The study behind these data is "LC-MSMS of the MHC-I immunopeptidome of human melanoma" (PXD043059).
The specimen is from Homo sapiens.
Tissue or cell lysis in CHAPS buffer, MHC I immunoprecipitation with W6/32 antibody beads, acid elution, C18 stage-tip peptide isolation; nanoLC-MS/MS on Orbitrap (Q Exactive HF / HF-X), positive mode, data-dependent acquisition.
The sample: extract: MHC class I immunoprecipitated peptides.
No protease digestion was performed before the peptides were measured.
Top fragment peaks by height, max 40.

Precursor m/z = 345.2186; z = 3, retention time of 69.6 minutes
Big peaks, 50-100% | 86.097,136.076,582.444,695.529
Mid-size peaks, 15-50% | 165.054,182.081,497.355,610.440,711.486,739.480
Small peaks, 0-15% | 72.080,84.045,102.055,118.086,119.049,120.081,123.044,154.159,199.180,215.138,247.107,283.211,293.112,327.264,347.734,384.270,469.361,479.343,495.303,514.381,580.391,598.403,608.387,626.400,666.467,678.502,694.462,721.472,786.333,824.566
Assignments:
  182.081 y1 +Y
  384.270 b3 +RVK
  497.355 b4 +L
  610.440 b5 +I
  293.112 y2-H2O
  120.081 b2-NH3^2
  479.343 b4-H2O
  469.361 a4
  582.444 a5
  72.080 Imm-V
  84.045 Imm-E-H2O
  86.097 Imm-L/I
  102.055 Imm-E
  136.076 Imm-Y
Putative peptide: RVKLILEY, 0.98
Modifications: none | Elemental formula: C49H84N12O12 | Calculated monoisotopic mass: 1032.6332 Da | Explained intensity: 59% | Source protein: COP9 signalosome complex subunit 6 (COPS6, Q7L5N1) | Protein positions: 234-241 | Neutral mass: 1032.634 Da | Order taken from the database: R1-K3, L6-E7